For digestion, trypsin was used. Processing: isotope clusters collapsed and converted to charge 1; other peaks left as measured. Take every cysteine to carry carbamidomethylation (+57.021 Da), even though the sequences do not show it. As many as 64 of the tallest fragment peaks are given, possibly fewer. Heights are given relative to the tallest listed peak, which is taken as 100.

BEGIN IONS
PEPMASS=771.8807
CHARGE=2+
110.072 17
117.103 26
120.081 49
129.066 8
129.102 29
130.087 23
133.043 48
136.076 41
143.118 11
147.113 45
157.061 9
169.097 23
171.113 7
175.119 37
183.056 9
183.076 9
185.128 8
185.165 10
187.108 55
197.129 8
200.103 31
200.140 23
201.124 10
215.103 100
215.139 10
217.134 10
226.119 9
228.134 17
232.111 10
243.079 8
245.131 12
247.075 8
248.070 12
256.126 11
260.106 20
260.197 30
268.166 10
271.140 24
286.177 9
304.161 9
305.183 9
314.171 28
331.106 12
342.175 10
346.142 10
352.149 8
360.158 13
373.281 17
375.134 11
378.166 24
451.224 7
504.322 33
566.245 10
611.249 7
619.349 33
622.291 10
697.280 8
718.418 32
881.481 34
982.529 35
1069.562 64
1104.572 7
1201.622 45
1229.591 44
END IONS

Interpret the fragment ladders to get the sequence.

For precursor m/z 771.8807 and charge 2+: neutral mass 1541.747 Da.

Here is the y series, read from the C-terminus and starting from water plus a proton (19.018):
y1 147.113: +128.095 = K
y2 260.197: +113.084 = L/I
y3 373.281: +113.084 = L/I
y4 504.322: +131.041 = M
y5 619.349: +115.027 = D
y6 718.418: +99.069 = V
y7 881.481: +163.063 = Y
y8 982.529: +101.048 = T
y9 1069.562: +87.033 = S
y10 1229.591: +160.029 = C(+57.02)
Gap between the last y ion and the whole peptide (MH+): 313.16 = a gap, not read here

b series, N-terminal residue first, counted from a proton (1.007):
b2 215.103: +214.096 = a gap that may be D + V (this step gives no order)
b3 314.171: +99.068 = V

So far the sequence reads {214.096}VCSTYVDMLLK, with masses in place of the unread parts. Each L may be isoleucine.

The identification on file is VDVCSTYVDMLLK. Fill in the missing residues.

214.096: VD, 214.095 by calculation
Its calculated mass is 1541.747 Da, and the precursor gives 1541.747.

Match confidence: 99%
Ion assignments: 129.10 y(1)-H2O, 130.09 y(1)-NH3, 133.04 Imm-C(cam), 136.08 Imm-Y, 147.11 y(1), 187.11 a(2), 215.10 b(2), 232.11 VC-CO internal, 245.13 ML internal, 247.08 DM internal, 248.07 CS internal, 260.11 VC internal, 260.20 y(2), 286.18 a(3), 314.17 b(3), 346.14 VDM internal, 352.15 STY internal, 360.16 DML internal, 373.28 y(3), 375.13 DVC internal, 378.17 YVD internal, 504.32 y(4), 619.35 y(5), 718.42 y(6), 881.48 y(7), 982.53 y(8), 1069.56 y(9), 1229.59 y(10)